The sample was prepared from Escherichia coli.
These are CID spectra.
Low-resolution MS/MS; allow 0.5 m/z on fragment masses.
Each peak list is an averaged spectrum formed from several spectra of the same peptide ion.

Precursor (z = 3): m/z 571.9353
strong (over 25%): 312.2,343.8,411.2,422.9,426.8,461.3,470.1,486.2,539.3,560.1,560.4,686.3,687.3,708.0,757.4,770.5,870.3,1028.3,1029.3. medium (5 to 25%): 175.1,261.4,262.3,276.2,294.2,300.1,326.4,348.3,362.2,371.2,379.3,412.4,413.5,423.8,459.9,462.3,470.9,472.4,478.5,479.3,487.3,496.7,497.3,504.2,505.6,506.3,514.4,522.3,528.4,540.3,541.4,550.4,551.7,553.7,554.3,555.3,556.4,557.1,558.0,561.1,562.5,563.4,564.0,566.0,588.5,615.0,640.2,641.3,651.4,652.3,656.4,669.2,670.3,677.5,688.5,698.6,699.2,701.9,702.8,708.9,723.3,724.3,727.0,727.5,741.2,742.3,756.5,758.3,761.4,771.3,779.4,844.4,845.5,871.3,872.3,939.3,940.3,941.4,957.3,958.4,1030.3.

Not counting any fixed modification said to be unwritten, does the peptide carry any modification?
Yes, it bears cyclised carbamidomethylation on C1.

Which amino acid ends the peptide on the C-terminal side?
R, that is, arginine.

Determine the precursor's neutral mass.
1712.784 Da, which is the difference m/z − 1.00728 multiplied by 3.

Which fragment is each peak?
* 175.1 = y1 +R
* 312.2 = y2 +H
* 411.2 = y3 +V
* 539.3 = y4 +Q
* 686.3 = y5 +F
* 343.8 = y5++
* 757.4 = y6 +A
* 379.3 = y6++
* 844.4 = y7 +S
* 422.9 = y7++
* 615.0 = y11++
* 708.0 = y12++ +W
* 300.1 = b2 +C(+39.99)R
* 486.2 = b3 +W
* 640.2 = b5 +PG
* 741.2 = b6 +T
* 371.2 = b6++
* 870.3 = b7 +E
* 957.3 = b8 +S
* 479.3 = b8++
* 1028.3 = b9 +A
* 588.5 = b10++ +F
* 701.9 = b12++ +QV
* 770.5 = b13++ +H
* 294.2 = y2-H2O
* 723.3 = b6-H2O
* 939.3 = b8-H2O
* 761.4 = b13-H2O++
* 412.4 = y3 13C
* 540.3 = y4 13C
* 641.3 = b5 13C
* 687.3 = y5 13C
* 742.3 = b6 13C
* 758.3 = y6 13C
* 845.5 = y7 13C
* 871.3 = b7 13C
* 940.3 = b8-H2O 13C
* 958.4 = b8 13C
* 1029.3 = b9 13C

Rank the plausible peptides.
#1 C(+39.99)RWPGTESAFQVHR - 99%

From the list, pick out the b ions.
b2, b3, b5, b6, b7, b8, b9, b10, b12 and b13.